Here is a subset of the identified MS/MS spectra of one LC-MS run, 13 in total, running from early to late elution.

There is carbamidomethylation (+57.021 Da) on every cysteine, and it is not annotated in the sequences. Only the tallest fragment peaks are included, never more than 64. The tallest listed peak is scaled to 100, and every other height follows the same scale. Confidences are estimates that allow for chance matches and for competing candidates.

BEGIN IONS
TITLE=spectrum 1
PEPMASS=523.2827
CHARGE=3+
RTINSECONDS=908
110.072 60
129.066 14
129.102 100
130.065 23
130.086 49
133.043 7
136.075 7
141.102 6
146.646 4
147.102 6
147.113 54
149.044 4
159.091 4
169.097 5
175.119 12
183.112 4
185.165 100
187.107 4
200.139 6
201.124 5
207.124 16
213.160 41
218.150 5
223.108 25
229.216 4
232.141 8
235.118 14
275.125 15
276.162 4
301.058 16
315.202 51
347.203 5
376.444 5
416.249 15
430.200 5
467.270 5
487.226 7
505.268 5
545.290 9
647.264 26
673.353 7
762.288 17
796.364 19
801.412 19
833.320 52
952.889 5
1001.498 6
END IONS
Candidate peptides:
#1 AKRPWQGAQETPAK	99%
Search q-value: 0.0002 | Precursor neutral mass: 1566.826 Da | Stretches of unproven order: A1-K2, R3-Q6, G7-A8
Peak labels: 147.113: y(1) | 218.150: y(2) | 315.202: y(3) | 416.249: y(4) | 545.290: y(5) | 673.353: y(6) | 801.412: y(8) | 200.139: b(2) | 129.102: y(1)-18 | 130.086: y(1)-17 | 201.124: y(2)-17 | 183.112: b(2)-17 | 159.091: W immonium

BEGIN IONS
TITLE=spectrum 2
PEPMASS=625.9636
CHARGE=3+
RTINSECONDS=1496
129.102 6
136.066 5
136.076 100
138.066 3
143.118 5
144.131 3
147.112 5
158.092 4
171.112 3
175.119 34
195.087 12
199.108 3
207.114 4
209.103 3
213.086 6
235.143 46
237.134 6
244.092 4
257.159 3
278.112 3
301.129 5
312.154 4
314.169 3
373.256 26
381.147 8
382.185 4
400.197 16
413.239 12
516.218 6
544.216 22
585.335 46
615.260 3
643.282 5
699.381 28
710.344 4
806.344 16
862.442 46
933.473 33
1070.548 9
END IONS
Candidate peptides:
#1 YVHGGEYHAYNPDVVR	99%
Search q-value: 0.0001 | Precursor neutral mass: 1874.869 Da | Stretches of unproven order: Y1-H3, G5-E6, P12-D13
Peak labels: 175.119: y(1) | 373.256: y(3) | 585.335: y(5) | 699.381: y(6) | 862.442: y(7) | 933.473: y(8) | 1070.548: y(9) | 710.344: y(12)(2+) | 400.197: b(3) | 643.282: b(6) | 806.344: b(7) | 158.092: y(1)-17 | 257.159: y(2)-17 | 382.185: b(3)-18 | 235.143: a(2) | 195.087: int. HG | 209.103: int. HA | 213.086: int. PD | 237.134: int. VH | 244.092: int. GGE | 278.112: int. YN | 301.129: int. YH | 312.154: int. PDV | 314.169: int. DVV | 136.076: Y immonium

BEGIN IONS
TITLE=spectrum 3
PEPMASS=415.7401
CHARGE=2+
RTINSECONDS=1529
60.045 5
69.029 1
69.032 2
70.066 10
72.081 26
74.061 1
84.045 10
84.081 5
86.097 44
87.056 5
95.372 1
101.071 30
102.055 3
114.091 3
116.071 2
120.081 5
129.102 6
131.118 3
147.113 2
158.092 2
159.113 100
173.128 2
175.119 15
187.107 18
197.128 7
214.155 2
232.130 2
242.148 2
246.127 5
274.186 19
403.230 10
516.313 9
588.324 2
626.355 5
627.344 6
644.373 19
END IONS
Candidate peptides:
#1 SVQIEVR	99%
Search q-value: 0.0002 | Precursor neutral mass: 829.466 Da | Stretches of unproven order: S1-V2
Peak labels: 175.119: y(1) | 274.186: y(2) | 403.230: y(3) | 516.313: y(4) | 644.373: y(5) | 187.107: b(2) | 158.092: y(1)-17 | 626.355: y(5)-18 | 627.344: y(5)-17 | 60.045: a(1) | 159.113: a(2) | 214.155: int. QI-28 | 242.148: int. QI | 72.081: V immonium | 84.045: E-18 immonium | 86.097: L/I immonium | 101.071: Q immonium | 102.055: E immonium

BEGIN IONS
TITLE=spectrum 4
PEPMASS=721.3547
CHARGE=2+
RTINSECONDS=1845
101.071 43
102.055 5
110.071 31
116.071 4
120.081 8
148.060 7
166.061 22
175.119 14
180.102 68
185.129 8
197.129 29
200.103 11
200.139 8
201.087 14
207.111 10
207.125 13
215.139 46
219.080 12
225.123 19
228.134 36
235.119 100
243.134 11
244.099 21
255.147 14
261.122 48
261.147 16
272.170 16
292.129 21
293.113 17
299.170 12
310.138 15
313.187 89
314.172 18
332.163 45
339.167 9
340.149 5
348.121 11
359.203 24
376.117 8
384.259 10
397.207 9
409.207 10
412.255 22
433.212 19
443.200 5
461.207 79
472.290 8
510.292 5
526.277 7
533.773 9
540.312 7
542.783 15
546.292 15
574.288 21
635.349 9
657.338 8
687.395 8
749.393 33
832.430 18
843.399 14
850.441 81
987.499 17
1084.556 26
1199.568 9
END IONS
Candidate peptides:
#1 EIDPHTNYLSPR	99%
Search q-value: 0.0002 | Precursor neutral mass: 1440.695 Da | Stretches of unproven order: E1-I2
Peak labels: 175.119: y(1) | 272.170: y(2) | 359.203: y(3) | 472.290: y(4) | 635.349: y(5) | 749.393: y(6) | 850.441: y(7) | 987.499: y(8) | 1084.556: y(9) | 542.783: y(9)(2+) | 1199.568: y(10) | 243.134: b(2) | 255.147: y(2)-17 | 832.430: y(7)-18 | 533.773: y(9)-18(2+) | 225.123: b(2)-18 | 340.149: b(3)-18 | 102.055: a(1) | 215.139: a(2) | 110.071: H immonium

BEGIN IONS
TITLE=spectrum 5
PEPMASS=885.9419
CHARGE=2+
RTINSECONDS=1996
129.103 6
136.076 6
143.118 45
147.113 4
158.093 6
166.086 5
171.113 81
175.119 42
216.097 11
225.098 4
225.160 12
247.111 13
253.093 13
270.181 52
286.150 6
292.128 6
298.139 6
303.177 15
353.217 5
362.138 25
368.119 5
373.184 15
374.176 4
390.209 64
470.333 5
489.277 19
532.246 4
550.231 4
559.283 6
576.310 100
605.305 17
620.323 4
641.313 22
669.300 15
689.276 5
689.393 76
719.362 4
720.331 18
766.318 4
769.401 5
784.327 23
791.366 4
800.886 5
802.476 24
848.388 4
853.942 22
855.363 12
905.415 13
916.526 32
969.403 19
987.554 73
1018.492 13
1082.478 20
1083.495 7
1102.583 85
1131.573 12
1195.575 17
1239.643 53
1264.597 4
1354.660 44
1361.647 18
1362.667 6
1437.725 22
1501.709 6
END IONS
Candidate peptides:
#1 AVVM[+15.9949]DHDANIISVSQR	99%
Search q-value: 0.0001 | Precursor neutral mass: 1769.869 Da | Stretches of unproven order: A1-V2
Peak labels: 175.119: y(1) | 303.177: y(2) | 390.209: y(3) | 489.277: y(4) | 576.310: y(5) | 689.393: y(6) | 802.476: y(7) | 916.526: y(8) | 987.554: y(9) | 1102.583: y(10) | 1239.643: y(11) | 620.323: y(11)(2+) | 1354.660: y(12) | 1501.709: y(13) | 800.886: y(14)(2+) | 171.113: b(2) | 270.181: b(3) | 532.246: b(5) | 669.300: b(6) | 784.327: b(7) | 855.363: b(8) | 969.403: b(9) | 1195.575: b(11) | 158.093: y(1)-17 | 286.150: y(2)-17 | 373.184: y(3)-17 | 559.283: y(5)-17 | 353.217: b(4)-64 | 605.305: b(6)-64 | 720.331: b(7)-64 | 766.318: b(7)-18 | 791.366: b(8)-64 | 905.415: b(9)-64 | 1018.492: b(10)-64 | 1131.573: b(11)-64 | 1264.597: b(12)-18 | 143.118: a(2) | 853.942: precursor-64(2+) | 216.097: int. SQ | 225.098: int. DH-28 | 247.111: int. VM[+15.9949] | 253.093: int. DH | 362.138: int. VM[+15.9949]D | 368.119: int. DHD

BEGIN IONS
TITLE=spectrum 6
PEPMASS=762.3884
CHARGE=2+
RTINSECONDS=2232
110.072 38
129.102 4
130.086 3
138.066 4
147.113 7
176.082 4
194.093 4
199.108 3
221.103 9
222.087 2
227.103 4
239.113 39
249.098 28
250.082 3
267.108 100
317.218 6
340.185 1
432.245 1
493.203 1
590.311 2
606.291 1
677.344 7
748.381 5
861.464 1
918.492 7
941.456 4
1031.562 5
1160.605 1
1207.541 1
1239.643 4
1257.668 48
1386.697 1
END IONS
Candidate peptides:
#1 HEPELGLASGTDGLK	99%
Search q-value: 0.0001 | Precursor neutral mass: 1522.762 Da | Stretches of unproven order: G10-T11, G13-L14
Peak labels: 147.113: y(1) | 317.218: y(3) | 432.245: y(4) | 590.311: y(6) | 677.344: y(7) | 748.381: y(8) | 861.464: y(9) | 918.492: y(10) | 1031.562: y(11) | 1160.605: y(12) | 1257.668: y(13) | 1386.697: y(14) | 267.108: b(2) | 493.203: b(4) | 606.291: b(5) | 1207.541: b(12) | 129.102: y(1)-18 | 130.086: y(1)-17 | 1239.643: y(13)-18 | 249.098: b(2)-18 | 239.113: a(2) | 199.108: int. EP-28 | 227.103: int. EP | 340.185: int. PEL | 110.072: H immonium

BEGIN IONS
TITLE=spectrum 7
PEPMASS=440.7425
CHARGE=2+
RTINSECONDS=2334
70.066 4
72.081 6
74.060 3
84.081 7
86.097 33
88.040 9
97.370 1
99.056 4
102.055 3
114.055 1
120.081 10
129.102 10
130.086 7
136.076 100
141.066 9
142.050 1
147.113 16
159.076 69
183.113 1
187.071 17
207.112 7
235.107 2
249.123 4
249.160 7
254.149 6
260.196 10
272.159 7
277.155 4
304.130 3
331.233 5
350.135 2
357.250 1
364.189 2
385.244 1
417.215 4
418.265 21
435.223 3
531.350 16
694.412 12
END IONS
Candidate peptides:
#1 DAYLSALK	99%
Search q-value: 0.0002 | Precursor neutral mass: 879.470 Da | Stretches of unproven order: D1-A2
Peak labels: 147.113: y(1) | 260.196: y(2) | 331.233: y(3) | 418.265: y(4) | 531.350: y(5) | 694.412: y(6) | 187.071: b(2) | 350.135: b(3) | 129.102: y(1)-18 | 130.086: y(1)-17 | 88.040: a(1) | 159.076: a(2) | 207.112: int. AY-28 | 235.107: int. AY | 249.160: int. YL-28 | 254.149: int. LSA-18 | 272.159: int. LSA | 277.155: int. YL | 364.189: int. YLS | 385.244: int. LSAL | 435.223: int. AYLS | 84.081: K-17 immonium | 86.097: L/I immonium | 136.076: Y immonium

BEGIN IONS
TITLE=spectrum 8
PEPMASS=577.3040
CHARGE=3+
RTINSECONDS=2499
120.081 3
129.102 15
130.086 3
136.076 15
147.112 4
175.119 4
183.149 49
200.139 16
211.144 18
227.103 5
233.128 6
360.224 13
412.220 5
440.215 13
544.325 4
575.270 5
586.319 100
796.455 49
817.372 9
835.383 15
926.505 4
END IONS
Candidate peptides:
#1 TDKETPYVPIPEGGVK	90%
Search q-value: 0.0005 | Precursor neutral mass: 1728.890 Da | Stretches of unproven order: T1-T5, P6-Y7, P9-I10, P11-E12, G13-V15
Peak labels: 147.112: y(1) | 360.224: y(4) | 586.319: y(6) | 796.455: y(8) | 575.270: b(5) | 835.383: b(7) | 129.102: y(1)-18 | 130.086: y(1)-17 | 817.372: b(7)-18 | 183.149: int. PI-28 | 211.144: int. PI | 227.103: int. PE | 440.215: int. PEGGV | 136.076: Y immonium

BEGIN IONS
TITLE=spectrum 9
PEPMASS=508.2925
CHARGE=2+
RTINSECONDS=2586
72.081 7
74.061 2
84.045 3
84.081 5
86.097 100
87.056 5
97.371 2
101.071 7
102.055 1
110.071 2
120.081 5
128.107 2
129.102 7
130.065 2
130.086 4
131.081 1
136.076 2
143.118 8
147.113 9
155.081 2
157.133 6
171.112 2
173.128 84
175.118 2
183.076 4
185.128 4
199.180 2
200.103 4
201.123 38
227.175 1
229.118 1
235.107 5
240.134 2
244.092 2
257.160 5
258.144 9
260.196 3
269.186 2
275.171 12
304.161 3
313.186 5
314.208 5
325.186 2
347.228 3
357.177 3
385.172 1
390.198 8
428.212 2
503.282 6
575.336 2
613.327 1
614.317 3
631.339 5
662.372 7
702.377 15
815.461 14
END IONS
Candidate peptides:
#1 SLLAQLDQK	99%
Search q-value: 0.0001 | Precursor neutral mass: 1014.570 Da | Stretches of unproven order: S1-L2
Peak labels: 147.113: y(1) | 275.171: y(2) | 390.198: y(3) | 503.282: y(4) | 631.339: y(5) | 702.377: y(6) | 815.461: y(7) | 201.123: b(2) | 314.208: b(3) | 129.102: y(1)-18 | 130.086: y(1)-17 | 257.160: y(2)-18 | 258.144: y(2)-17 | 613.327: y(5)-18 | 614.317: y(5)-17 | 173.128: a(2) | 157.133: int. LA-28 | 185.128: int. LA | 199.180: int. LL-28 | 200.103: int. AQ | 227.175: int. LL | 229.118: int. LD | 244.092: int. DQ | 313.186: int. LAQ | 357.177: int. QLD | 428.212: int. AQLD | 84.045: Q-17 immonium | 84.081: K-17 immonium | 86.097: L/I immonium | 101.071: Q immonium

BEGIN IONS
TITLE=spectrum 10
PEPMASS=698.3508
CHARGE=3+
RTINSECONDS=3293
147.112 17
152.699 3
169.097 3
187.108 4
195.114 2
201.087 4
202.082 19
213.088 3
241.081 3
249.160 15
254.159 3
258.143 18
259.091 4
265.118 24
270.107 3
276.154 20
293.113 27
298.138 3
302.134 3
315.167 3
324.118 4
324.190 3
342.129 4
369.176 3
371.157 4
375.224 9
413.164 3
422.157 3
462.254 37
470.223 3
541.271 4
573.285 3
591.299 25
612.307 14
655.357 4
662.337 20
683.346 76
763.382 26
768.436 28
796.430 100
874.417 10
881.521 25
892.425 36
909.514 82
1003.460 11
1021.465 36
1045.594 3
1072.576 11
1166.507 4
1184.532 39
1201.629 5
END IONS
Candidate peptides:
#1 RPASEAALLYEETAESVEK	99%
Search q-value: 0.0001 | Precursor neutral mass: 2092.031 Da | Stretches of unproven order: R1-P2, A3-E5
Peak labels: 147.112: y(1) | 276.154: y(2) | 375.224: y(3) | 462.254: y(4) | 591.299: y(5) | 662.337: y(6) | 763.382: y(7) | 892.425: y(8) | 1021.465: y(9) | 1184.532: y(10) | 254.159: b(2) | 541.271: b(5) | 612.307: b(6) | 683.346: b(7) | 796.430: b(8) | 909.514: b(9) | 1072.576: b(10) | 1201.629: b(11) | 258.143: y(2)-18 | 573.285: y(5)-18 | 874.417: y(8)-18 | 1003.460: y(9)-18 | 1166.507: y(10)-18 | 768.436: a(8) | 881.521: a(9) | 169.097: int. PA | 187.108: int. SV | 201.087: int. EA | 241.081: int. EE-18 | 259.091: int. EE | 265.118: int. YE-28 | 293.113: int. YE | 302.134: int. ETA | 422.157: int. YEE

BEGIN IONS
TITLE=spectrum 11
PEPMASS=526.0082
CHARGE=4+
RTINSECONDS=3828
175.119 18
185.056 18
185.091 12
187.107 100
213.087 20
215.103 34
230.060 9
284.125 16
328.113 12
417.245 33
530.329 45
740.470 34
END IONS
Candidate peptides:
#1 DVTTGDTLCDPDAPIILER	90%
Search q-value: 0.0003 | Precursor neutral mass: 2100.004 Da | Stretches of unproven order: D1-V2, T3-A13, P14-I15, L17-E18
Peak labels: 175.119: y(1) | 417.245: y(3) | 530.329: y(4) | 740.470: y(6) | 215.103: b(2) | 187.107: a(2) | 185.091: int. DP-28 | 213.087: int. DP | 284.125: int. PDA | 328.113: int. DPD

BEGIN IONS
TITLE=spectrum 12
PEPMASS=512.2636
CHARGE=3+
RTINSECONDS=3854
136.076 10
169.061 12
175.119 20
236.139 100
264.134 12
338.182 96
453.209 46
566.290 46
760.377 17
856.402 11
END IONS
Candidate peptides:
#1 TPQTIGEELLDYR	90%
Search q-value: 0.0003 | Precursor neutral mass: 1533.769 Da | Stretches of unproven order: T1-E8
Peak labels: 175.119: y(1) | 338.182: y(2) | 453.209: y(3) | 566.290: y(4) | 856.402: b(8) | 136.076: Y immonium

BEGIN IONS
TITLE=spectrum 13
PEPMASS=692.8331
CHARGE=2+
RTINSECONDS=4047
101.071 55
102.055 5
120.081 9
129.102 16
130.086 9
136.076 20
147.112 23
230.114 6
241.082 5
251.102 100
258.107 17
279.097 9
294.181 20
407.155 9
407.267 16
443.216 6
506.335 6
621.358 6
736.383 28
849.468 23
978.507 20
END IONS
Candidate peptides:
#1 DYQEIDDVLFK	99%
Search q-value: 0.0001 | Precursor neutral mass: 1383.652 Da | Stretches of unproven order: D1-Y2
Peak labels: 147.112: y(1) | 294.181: y(2) | 407.267: y(3) | 506.335: y(4) | 621.358: y(5) | 736.383: y(6) | 849.468: y(7) | 978.507: y(8) | 279.097: b(2) | 407.155: b(3) | 129.102: y(1)-18 | 130.086: y(1)-17 | 251.102: a(2) | 230.114: int. QE-28 | 258.107: int. QE | 101.071: Q immonium | 102.055: E immonium | 120.081: F immonium | 136.076: Y immonium

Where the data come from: In terms of species, the sample is from Escherichia coli. Experimental condition: run type: fraction series; material: cells; pool: peptides of all growth temperatures (37°C and 42°C); extract: high pH reversed-phase peptide fraction. For digestion, trypsin was used. Instrument of acquisition: Q Exactive.